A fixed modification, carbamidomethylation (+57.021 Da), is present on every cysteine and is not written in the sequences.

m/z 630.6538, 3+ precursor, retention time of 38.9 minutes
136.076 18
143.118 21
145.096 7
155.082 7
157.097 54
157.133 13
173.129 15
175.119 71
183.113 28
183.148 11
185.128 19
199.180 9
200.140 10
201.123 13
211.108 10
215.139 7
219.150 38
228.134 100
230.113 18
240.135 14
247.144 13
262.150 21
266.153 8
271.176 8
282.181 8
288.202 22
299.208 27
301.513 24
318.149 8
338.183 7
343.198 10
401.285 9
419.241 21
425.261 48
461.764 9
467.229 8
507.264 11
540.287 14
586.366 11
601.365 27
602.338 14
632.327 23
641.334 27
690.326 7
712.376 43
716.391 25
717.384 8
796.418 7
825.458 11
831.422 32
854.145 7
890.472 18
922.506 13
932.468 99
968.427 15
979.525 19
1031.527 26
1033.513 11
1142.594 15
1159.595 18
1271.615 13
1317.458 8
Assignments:
| m/z | ion |
|---|---|
| 175.119 | y1 |
| 425.261 | y3 |
| 712.376 | y6 |
| 219.150 | a2 |
| 641.334 | y5 |
| 288.202 | y2 |
| 979.525 | y9 |
| 136.076 | Imm-Y |
| 968.427 | b8 |
| 1142.594 | y10 |
| 540.287 | y4 |
| 922.506 | y8 |
| 247.144 | b2 |
| 1271.615 | y11 |
| 825.458 | y7 |
| 461.764 | y8++ |
| 271.176 | y2-NH3 |
| 282.181 | internal PLA |
Leading candidate: VFDEKEYGPLATDHLR
Conf.: 99%
Lower-ranked matches: nothing close
Calculated monoisotopic mass: 1888.9319 Da | Mass error: +4.0 ppm | Bond coverage: 12 of 15 | Precursor neutral mass: 1888.940 Da | Order not shown by the fragments: V1-F2, D3-K5
Another precursor seems to contribute: VGAVTDDAEILR [z=2] - b2 157.097, b3 228.134, y3 401.285, y5 601.365, y6 716.391, y7 831.422, y8 932.468, y11 1159.595

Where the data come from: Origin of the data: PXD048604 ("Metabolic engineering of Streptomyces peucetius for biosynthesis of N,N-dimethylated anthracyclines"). Derived from Streptomyces peucetius subsp. caesius. Digestion: trypsin. Instrument and fragmentation method: Q Exactive HF, HCD.